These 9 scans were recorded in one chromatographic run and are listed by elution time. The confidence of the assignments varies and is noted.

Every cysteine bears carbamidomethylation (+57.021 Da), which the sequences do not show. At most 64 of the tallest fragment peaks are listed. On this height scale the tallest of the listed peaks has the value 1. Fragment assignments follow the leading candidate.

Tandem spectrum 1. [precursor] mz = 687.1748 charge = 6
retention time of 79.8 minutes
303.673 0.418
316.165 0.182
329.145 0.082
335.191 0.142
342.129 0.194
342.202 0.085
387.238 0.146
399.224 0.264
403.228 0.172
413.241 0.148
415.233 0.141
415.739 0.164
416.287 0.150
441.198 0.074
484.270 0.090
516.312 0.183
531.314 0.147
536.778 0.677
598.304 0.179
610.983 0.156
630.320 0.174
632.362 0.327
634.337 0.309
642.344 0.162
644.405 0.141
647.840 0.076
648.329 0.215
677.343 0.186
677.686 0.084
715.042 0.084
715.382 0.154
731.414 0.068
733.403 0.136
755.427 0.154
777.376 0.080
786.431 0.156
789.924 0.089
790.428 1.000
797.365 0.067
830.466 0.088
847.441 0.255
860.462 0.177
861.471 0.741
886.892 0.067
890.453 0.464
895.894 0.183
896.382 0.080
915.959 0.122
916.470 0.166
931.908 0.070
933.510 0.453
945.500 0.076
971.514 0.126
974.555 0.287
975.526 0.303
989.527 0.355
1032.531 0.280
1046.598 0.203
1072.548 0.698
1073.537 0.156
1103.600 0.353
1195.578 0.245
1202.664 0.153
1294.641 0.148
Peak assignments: y3 +EVR at 403.228 | y4 +I at 516.312 | y5 +K at 644.405 | y7 +AD at 830.466 | y7++ at 415.739 | y8 +D at 945.500 | y9 +S at 1032.531 | y10 +Y at 1195.578 | y10++ at 598.304 | y11 +V at 1294.641 | y11++ at 647.840 | y14++ +GKV at 789.924 | y15++ +N[+0.9840] at 847.441 | y16++ +H at 915.959 | y16+++ at 610.983 | y18+++ +AQ at 677.343 | y19+++ +I at 715.042 | b3 +APF at 316.165 | b4 +V at 415.233 | b7 +GTG at 630.320 | b18++ at 895.894 | b18-H2O++ at 886.892 | a4 at 387.238 | internal-IEV at 342.202 | y19+++ isotope at 715.382 | y14++ isotope at 790.428
Candidate: APFVGTGMEYQAAHDSGAAIIAQHN[+0.9840]GKVVYSDADKIEVR isolated at M+1
Probability correct: 90%
Lower-ranked matches: n/a
Backbone bonds with an ion: 17 of 38 | Species: Streptococcus mutans

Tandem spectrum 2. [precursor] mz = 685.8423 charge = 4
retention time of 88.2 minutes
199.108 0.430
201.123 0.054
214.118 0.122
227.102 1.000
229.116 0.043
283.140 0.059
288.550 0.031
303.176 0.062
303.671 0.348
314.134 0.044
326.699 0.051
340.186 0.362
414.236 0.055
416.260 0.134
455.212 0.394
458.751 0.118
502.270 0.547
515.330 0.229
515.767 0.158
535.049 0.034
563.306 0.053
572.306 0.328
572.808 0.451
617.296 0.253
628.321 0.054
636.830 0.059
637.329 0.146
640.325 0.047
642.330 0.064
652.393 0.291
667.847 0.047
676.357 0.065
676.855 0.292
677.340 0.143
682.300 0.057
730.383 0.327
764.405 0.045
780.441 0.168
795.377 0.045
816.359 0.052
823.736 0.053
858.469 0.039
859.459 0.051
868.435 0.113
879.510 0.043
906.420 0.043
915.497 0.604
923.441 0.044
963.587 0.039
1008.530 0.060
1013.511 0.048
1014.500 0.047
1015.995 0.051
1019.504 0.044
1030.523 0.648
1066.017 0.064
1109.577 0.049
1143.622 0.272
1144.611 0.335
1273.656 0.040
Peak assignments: y2 +QR at 303.176 | y3 +L at 416.260 | y4 +V at 515.330 | y5 +H at 652.393 | y5++ at 326.699 | y6 +Q at 780.441 | y7 +V at 879.510 | y8 +E[+21.9819] at 1030.523 | y8++ at 515.767 | y15++ at 923.441 | y17++ +GQ at 1015.995 | y21+++ at 823.736 | y8-NH3 at 1013.511 | y11-H2O++ at 642.330
Candidate: ALSPEIVGQEHYDVATEVQHVLQR and a sodium ion in place of a proton (+21.982 Da), position not fixed by the fragments
Probability correct: 40%
Lower-ranked matches: n/a

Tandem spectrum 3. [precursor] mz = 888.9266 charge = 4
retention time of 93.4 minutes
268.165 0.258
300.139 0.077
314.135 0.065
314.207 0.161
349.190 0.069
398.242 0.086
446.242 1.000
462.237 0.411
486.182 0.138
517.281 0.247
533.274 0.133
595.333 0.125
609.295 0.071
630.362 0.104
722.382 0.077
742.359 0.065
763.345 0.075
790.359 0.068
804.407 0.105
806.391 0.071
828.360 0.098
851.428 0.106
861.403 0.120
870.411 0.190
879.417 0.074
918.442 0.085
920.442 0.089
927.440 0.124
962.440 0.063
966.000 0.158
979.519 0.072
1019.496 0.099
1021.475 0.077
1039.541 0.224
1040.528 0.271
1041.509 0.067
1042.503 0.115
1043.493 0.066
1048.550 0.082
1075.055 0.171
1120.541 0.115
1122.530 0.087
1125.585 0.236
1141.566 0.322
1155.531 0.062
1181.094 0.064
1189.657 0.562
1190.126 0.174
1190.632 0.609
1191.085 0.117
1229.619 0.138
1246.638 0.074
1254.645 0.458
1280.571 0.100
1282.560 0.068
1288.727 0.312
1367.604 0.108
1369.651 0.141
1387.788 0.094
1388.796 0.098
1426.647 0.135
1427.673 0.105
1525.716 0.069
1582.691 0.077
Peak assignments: none
Candidate: unknown

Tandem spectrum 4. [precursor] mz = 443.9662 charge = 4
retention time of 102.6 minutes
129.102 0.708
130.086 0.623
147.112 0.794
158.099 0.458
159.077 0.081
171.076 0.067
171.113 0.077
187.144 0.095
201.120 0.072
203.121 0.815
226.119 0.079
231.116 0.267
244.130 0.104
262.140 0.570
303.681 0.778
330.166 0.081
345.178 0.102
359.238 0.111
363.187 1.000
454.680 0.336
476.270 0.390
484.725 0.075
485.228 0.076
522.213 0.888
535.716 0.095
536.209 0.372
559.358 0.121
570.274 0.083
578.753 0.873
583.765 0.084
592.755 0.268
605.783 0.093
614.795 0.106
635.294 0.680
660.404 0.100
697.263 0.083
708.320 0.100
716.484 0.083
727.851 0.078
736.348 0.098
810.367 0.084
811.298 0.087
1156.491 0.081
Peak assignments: y1 +K at 147.112 | y2 +D at 262.140 | y3 +T at 363.187 | y4 +I at 476.270 | y12++ at 736.348 | b2 +MV at 231.116 | b7 at 811.298 | y1-H2O at 129.102 | y1-NH3 at 130.086 | y2-H2O at 244.130 | y3-H2O at 345.178 | a2 at 203.121 | internal-VA at 171.113 | internal-ITD at 330.166
Candidate: MVADLENPYLLITDK + a calcium ion in place of two protons (+37.947 Da) (site open)
Probability correct: 90%
Lower-ranked matches: n/a
Species: Streptococcus mutans

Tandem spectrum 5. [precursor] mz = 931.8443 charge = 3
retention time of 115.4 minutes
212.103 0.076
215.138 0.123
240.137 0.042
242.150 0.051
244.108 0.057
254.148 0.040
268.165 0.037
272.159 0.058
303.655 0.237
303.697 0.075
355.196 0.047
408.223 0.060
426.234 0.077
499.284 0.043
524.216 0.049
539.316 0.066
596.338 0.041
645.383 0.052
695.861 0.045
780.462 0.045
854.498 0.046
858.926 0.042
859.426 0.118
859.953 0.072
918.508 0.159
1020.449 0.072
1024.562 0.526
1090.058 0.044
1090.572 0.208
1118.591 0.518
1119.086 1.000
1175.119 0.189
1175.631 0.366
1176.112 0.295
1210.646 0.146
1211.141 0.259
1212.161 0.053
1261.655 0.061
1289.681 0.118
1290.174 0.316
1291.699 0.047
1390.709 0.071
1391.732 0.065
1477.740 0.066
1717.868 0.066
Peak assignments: y8 at 780.462 | y16++ at 918.508 | y18++ +PD at 1024.562 | y19++ +M at 1090.058 | y20++ +G at 1118.591 | y21++ +L at 1175.119 | y22++ +A at 1210.646 | y24++ +GT at 1289.681 | b2 +TL at 215.138 | b3 +G at 272.159 | b3-H2O at 254.148 | b4-H2O at 355.196 | b5-H2O at 426.234 | b6-H2O at 539.316 | b7-H2O at 596.338 | internal-GPG at 212.103 | internal-ALG at 242.150 | internal-PGL at 268.165 | y20++ isotope at 1119.086 | y21++ isotope at 1175.631 | y22++ isotope at 1211.141 | y24++ isotope at 1290.174
Candidate: TLGTALGMPDEIVWRQPFPGPGLAIR isolated at M+1
Probability correct: 90%
Lower-ranked matches: n/a
Backbone bonds with an ion: 9 of 25 | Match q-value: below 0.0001 | Species: Streptococcus mutans

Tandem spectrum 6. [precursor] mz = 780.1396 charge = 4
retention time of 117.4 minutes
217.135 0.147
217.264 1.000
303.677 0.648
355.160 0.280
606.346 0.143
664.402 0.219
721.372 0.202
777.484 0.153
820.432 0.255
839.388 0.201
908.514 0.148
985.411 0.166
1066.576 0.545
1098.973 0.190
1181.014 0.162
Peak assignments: y5 at 664.402 | y6 +I at 777.484 | y7 +M at 908.514 | y9 +SA at 1066.576 | internal-PQE at 355.160
Candidate: MGTSEKVSAN[+0.9840]GKEYTPQEISAMILQYLK
Probability correct: 55%
Lower-ranked matches: n/a

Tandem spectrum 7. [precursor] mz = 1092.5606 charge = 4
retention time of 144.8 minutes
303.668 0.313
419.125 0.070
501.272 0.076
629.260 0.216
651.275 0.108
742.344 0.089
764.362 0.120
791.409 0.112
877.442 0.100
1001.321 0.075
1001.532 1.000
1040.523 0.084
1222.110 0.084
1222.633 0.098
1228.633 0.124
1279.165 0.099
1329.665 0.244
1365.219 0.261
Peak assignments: y6 at 791.409 | y8 +PI at 1001.532 | y8++ at 501.272 | y21++ at 1222.633 | y22++ +L at 1279.165 | y24++ +AT at 1365.219 | b5 at 651.275 | b6 +I at 764.362 | b7 +L at 877.442 | b8 +Y at 1040.523 | internal-CEE at 419.125 | internal-PICEE at 629.260 | internal-PICEEI at 742.344
Candidate: MDFKEILYNVDNGVATLTLNRPEVSN[+0.9840]GFNIPICEEILK
Probability correct: 35%
Lower-ranked matches: MDFKEILYNVDNGVATLTLN[+0.9840]RPEVSNGFNIPICEEILK (confidence 5%); MDFKEILYNVDNGVATLTLNRPEVSNGFN[+0.9840]IPICEEILK (confidence 5%); MDFKEILYNVDNGVATLTLNRPEVSNGFNIPICEEILK isolated at M+1 (confidence 5%)
A deamidated peptide is hard to tell from a heavier isotope of the unmodified one.

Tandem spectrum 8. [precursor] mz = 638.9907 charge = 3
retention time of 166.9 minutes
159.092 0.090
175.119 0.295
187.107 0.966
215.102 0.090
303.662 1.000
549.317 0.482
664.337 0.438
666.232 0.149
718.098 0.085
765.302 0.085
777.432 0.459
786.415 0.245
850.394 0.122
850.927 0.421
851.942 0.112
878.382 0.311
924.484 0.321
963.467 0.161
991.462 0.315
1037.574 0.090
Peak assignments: y1 +R at 175.119 | y4 +NIF at 549.317 | y5 +D at 664.337 | y6 +I at 777.432 | y7 +F at 924.484 | y8 +L at 1037.574 | y13++ at 786.415 | y14++ +E at 850.927 | b2 +DV at 215.102 | b6 at 666.232 | b7 +V at 765.302 | b8 +L at 878.382 | b9 +L at 991.462 | a2 at 187.107 | a8 at 850.394 | a9 at 963.467
Candidate: DVEGQDVLLFIDNIFR and a sodium ion in place of a proton (+21.982 Da), position not fixed by the fragments
Probability correct: 90%
Lower-ranked matches: n/a
Species: Streptococcus mutans

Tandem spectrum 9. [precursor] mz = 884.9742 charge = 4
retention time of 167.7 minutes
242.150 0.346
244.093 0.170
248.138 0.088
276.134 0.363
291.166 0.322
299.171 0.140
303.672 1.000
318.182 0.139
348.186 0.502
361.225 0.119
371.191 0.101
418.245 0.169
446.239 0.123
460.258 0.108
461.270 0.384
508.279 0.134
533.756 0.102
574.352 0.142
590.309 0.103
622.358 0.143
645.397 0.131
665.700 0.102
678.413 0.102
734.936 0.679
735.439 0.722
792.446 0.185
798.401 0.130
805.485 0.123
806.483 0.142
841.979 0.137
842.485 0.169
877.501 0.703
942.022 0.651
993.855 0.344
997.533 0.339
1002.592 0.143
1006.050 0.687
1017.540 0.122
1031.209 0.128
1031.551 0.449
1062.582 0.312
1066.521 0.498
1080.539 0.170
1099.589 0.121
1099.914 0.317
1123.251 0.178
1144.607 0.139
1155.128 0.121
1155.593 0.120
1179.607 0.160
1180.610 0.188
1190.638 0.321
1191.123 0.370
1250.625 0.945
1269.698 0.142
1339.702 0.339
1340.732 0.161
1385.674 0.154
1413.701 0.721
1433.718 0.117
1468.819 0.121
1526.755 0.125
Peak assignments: y3 +GSK at 291.166 | y4 +G at 348.186 | y5 +L at 461.270 | y6 +I at 574.352 | y7 +A at 645.397 | y10 +PFI at 1002.592 | y14++ at 734.936 | y15++ +D at 792.446 | y16++ +V at 841.979 | y17++ +A at 877.501 | y18++ +E at 942.022 | y19++ +Q at 1006.050 | y20++ +I at 1062.582 | y28+++ at 1031.209 | b3 +AVA at 242.150 | b4 +G at 299.171 | b5 +F at 446.239 | b10 at 1066.521 | b11 +I at 1179.607 | b12 +A at 1250.625 | b13 +Y at 1413.701 | y19-NH3++ at 997.533 | a5 at 418.245 | internal-NE at 244.093 | internal-AGF at 276.134 | internal-GFL at 318.182 | internal-IQE at 371.191 | y14++ isotope at 735.439 | y16++ isotope at 842.485 | y28+++ isotope at 1031.551 | b11 isotope at 1180.610
Candidate: AVAGFLLENEIAYIQEAVDNPVRPFIAILGGSK, carrying a sodium ion in place of a proton (+21.982 Da) at an undetermined site
Probability correct: 90%
Lower-ranked matches: n/a
Species: Streptococcus mutans

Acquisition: The sample comes from Streptococcus mutans serotype C. Experimental condition: material: cytoplasmic membrane; medium: Terleckyj defined medium; genotype: wild type. Peptides were produced with trypsin as the protease. Instrument | Q Exactive HF.